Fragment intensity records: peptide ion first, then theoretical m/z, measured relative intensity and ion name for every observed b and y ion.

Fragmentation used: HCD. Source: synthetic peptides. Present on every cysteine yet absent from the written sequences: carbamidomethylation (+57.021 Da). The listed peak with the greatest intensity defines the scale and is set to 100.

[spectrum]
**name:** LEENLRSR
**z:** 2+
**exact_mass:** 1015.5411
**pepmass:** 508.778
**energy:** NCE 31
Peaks
387.71, 100 [y6++]
243.13, 73 [b2]
323.19, 52 [y5++]
175.12, 27 [y1]
452.24, 21 [y7++]
262.15, 19 [y2]
755.40, 10 [b6]
486.22, 7 [b4]
842.44, 7 [b7]
372.18, 5 [b3]
645.38, 5 [y5]
418.25, 3 [y3]
599.30, 2 [b5]

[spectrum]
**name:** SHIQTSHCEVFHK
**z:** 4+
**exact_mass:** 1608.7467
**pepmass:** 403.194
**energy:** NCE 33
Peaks
225.10, 100 [b2]
338.18, 31 [b3]
284.17, 26 [y2]
431.24, 21 [y3]
147.11, 12 [y1]
478.72, 11 [y7++]
540.73, 9 [b9++]
396.19, 7 [b7++]
819.38, 7 [y6]
466.24, 6 [b4]
476.21, 6 [b8++]
216.12, 5 [y3++]
530.31, 5 [y4]
410.19, 4 [y6++]
522.24, 4 [y8++]
572.76, 4 [y9++]
659.35, 3 [y5]
142.59, 2 [y2++]
567.29, 2 [b5]
791.38, 2 [b7]
265.66, 1 [y4++]
319.49, 1 [y7+++]

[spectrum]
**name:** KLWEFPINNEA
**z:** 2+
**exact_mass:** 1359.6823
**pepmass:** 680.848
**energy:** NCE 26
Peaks
704.38, 100 [b5]
914.51, 75 [b7]
657.32, 48 [y6]
1028.56, 37 [b8]
557.31, 29 [b4]
571.80, 24 [b9++]
636.32, 24 [b10++]
1142.60, 23 [b9]
428.27, 16 [b3]
804.39, 15 [y7]
447.18, 10 [y4]
333.14, 9 [y3]
242.19, 8 [b2]
401.22, 8 [b6++]
514.78, 7 [b8++]
1119.51, 7 [y9]
801.43, 6 [b6]

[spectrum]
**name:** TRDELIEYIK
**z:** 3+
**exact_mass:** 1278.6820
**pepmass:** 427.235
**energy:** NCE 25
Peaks
615.31, 100 [b5]
552.30, 70 [y4]
502.23, 59 [b4]
665.39, 36 [y5]
423.26, 17 [y3]
147.11, 12 [y1]
333.20, 10 [y5++]
728.39, 10 [b6]
260.20, 9 [y2]
251.62, 5 [b4++]
308.16, 4 [b5++]
373.18, 4 [b3]
778.47, 2 [y6]
857.44, 2 [b7]
258.16, 1 [b2]

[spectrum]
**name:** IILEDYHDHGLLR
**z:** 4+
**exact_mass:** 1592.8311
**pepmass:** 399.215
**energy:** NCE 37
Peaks
595.37, 100 [y5]
710.39, 56 [y6]
175.12, 38 [y1]
458.31, 38 [y4]
424.23, 37 [y7++]
847.45, 20 [y7]
505.76, 16 [y8++]
288.20, 14 [y2]
563.28, 10 [y9++]
227.18, 9 [b2]
401.29, 8 [y3]
355.70, 7 [y6++]
627.80, 7 [y10++]
298.19, 6 [y5++]
684.34, 3 [y11++]
1010.52, 3 [y8]
1125.54, 3 [y9]

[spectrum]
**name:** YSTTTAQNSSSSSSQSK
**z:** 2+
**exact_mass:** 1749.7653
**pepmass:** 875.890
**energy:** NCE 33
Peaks
998.44, 100 [y10]
1197.53, 79 [y12]
884.40, 68 [y9]
1126.50, 64 [y11]
1298.58, 46 [y13]
797.36, 44 [y8]
710.33, 37 [y7]
536.27, 29 [y5]
623.30, 29 [y6]
449.24, 28 [y4]
234.14, 23 [y2]
251.10, 21 [b2]
1399.63, 15 [y14]
362.20, 11 [y3]
867.38, 8 [b8]
147.11, 7 [y1]
554.25, 7 [b5]
352.15, 5 [b3]
1500.68, 5 [y15]
453.20, 4 [b4]
563.75, 4 [y11++]
753.34, 4 [b7]
700.32, 3 [y14++]
599.27, 2 [y12++]
625.28, 2 [b6]
750.84, 1 [y15++]